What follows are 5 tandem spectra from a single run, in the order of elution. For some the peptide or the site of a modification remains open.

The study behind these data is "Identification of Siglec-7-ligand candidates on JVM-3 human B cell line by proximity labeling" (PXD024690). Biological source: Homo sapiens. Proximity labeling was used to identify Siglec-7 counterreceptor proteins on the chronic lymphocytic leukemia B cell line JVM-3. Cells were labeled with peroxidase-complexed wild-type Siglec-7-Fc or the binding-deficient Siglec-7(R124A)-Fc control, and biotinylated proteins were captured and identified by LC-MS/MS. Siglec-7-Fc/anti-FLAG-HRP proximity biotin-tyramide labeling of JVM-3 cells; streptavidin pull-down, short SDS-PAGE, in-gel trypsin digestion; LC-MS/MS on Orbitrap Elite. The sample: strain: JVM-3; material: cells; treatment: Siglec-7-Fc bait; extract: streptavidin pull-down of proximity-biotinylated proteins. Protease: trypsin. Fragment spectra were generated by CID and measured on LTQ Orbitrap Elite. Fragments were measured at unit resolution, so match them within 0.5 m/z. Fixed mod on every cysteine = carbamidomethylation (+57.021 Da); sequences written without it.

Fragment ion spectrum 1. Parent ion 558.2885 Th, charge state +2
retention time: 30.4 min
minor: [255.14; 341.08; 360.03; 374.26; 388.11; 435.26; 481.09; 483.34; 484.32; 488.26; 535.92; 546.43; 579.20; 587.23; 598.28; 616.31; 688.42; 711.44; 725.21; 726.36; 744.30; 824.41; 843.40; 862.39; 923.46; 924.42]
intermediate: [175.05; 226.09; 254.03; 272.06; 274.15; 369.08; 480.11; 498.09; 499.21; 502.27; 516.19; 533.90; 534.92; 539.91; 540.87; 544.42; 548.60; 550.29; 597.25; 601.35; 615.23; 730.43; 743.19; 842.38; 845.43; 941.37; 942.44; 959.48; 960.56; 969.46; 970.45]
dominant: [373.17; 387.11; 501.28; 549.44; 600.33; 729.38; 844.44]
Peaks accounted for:
175.05	y1
274.15	y2
373.17	y3
501.28	y4
600.33	y5
729.38	y6
844.44	y7
959.48	y8
480.11	y8^2+
272.06	b2
387.11	b3
516.19	b4
615.23	b5
743.19	b6
842.38	b7
941.37	b8
711.44	y6-H2O
254.03	b2-H2O
369.08	b3-H2O
498.09	b4-H2O
597.25	b5-H2O
725.21	b6-H2O
824.41	b7-H2O
923.46	b8-H2O
924.42	b8-NH3
587.23	a5
549.44	p-H2O^2+
374.26	y3 isotope
388.11	b3 isotope
502.27	y4 isotope
601.35	y5 isotope
616.31	b5 isotope
730.43	y6 isotope
744.30	b6 isotope
843.40	b7 isotope
845.43	y7 isotope
960.56	y8 isotope
What it could be:
- (fo)-KDDEVQVVR (90%)
Precursor error: +0.5 ppm | Matched intensity: 79%

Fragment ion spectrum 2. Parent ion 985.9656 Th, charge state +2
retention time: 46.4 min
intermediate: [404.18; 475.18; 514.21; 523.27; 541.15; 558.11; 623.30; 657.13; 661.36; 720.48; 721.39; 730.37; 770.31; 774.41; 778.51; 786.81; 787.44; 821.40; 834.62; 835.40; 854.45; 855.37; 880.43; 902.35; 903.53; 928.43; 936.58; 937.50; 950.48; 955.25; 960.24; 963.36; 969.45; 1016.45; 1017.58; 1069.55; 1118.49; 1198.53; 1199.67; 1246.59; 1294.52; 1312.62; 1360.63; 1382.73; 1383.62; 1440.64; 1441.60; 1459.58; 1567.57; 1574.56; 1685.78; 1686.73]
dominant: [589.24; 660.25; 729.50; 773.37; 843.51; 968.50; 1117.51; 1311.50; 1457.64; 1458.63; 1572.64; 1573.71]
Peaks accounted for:
404.18	y3
475.18	y4
589.24	y5
660.25	y6
773.37	y7
902.35	y8
1016.45	y9
1117.51	y10
1246.59	y11
1360.63	y12
1457.64	y13
729.50	y13^2+
1572.64	y14
786.81	y14^2+
1685.78	y15
843.51	y15^2+
936.58	y16^2+
514.21	b4
854.45	b7
1069.55	b9
1198.53	b10
1311.50	b11
1382.73	b12
1567.57	b14
1440.64	y13-NH3
720.48	y13-H2O^2+
1294.52	b11-NH3
661.36	y6 isotope
774.41	y7 isotope
855.37	b7 isotope
903.53	y8 isotope
1017.58	y9 isotope
1118.49	y10 isotope
1199.67	b10 isotope
1312.62	b11 isotope
1383.62	b12 isotope
1441.60	y13-NH3 isotope
1458.63	y13 isotope
1573.71	y14 isotope
1686.73	y15 isotope
What it could be:
- VWLDPNETNEIANANS(fo)R (85%)
Precursor error: +1.9 ppm | Matched intensity: 75% | Protein: Large ribosomal subunit protein eL19 (RPL19, P84098) | Location: 22-38

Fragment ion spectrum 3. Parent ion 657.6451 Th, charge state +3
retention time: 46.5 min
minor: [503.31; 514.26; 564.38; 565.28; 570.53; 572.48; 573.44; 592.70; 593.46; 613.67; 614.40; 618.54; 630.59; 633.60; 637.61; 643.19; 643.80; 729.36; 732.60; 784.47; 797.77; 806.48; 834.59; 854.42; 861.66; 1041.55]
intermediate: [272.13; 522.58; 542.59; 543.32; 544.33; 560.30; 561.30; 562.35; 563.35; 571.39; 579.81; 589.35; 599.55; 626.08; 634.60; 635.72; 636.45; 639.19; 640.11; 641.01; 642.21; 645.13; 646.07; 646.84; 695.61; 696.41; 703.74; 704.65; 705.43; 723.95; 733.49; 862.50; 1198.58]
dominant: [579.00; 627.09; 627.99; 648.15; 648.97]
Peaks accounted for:
589.35	y5
729.36	y13^2+
514.26	b4
854.42	b7
1198.58	b10
784.47	b14^2+
272.13	y2-H2O
What it could be:
- VWLDPNETNEIANANS(fo)R (20%)
- VWLDPNET(fo)NEIANANSR (10%)
Positional isomers that this scan does not fully resolve.

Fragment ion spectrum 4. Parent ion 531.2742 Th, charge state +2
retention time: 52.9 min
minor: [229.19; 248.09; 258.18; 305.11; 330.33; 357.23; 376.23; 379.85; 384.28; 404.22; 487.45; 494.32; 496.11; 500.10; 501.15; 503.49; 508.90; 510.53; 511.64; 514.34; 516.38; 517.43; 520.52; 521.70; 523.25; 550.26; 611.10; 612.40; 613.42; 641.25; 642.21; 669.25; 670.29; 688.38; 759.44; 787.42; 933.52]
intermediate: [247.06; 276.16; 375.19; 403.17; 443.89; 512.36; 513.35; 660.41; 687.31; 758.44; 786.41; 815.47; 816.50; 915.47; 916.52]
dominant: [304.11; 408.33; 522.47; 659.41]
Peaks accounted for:
375.19	y3
512.36	y4
659.41	y5
330.33	y5^2+
758.44	y6
379.85	y6^2+
815.47	y7
408.33	y7^2+
443.89	y8^2+
247.06	b2
304.11	b3
403.17	b4
550.26	b5
687.31	b6
786.41	b7
915.47	b8
258.18	y2-H2O
669.25	b6-H2O
522.47	p-H2O^2+
376.23	y3 isotope
404.22	b4 isotope
660.41	y5 isotope
688.38	b6 isotope
759.44	y6 isotope
787.42	b7 isotope
816.50	y7 isotope
916.52	b8 isotope
What it could be:
- (fo)-FAGVFHVEK (90%)
Precursor error: -0.3 ppm | Matched intensity: 87% | Protein: CD44 antigen (CD44, P16070) | Location: 30-38

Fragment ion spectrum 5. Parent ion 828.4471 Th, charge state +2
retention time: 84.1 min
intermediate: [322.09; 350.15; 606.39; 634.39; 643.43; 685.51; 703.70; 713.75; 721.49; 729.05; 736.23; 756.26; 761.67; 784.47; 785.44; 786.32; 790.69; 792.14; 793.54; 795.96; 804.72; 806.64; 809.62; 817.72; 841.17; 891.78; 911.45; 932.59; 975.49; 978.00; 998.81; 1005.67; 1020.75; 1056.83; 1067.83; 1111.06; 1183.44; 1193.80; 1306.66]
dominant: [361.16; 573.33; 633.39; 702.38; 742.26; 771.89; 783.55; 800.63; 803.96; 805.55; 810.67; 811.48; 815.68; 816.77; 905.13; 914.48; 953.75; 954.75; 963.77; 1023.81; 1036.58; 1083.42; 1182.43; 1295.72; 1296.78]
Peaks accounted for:
361.16	y3
573.33	y5
702.38	y6
815.68	y7
914.48	y8
643.43	b6
742.26	b7
954.75	b9
1083.42	b10
1182.43	b11
1295.72	b12
816.77	y7 isotope
1183.44	b11 isotope
1296.78	b12 isotope
What it could be:
- (fo)-VIEASDVVLEVLDAR (85%)
Precursor error: +1.1 ppm | Matched intensity: 36% | Protein: Guanine nucleotide-binding protein-like 3 (GNL3, Q9BVP2) | Location: 137-151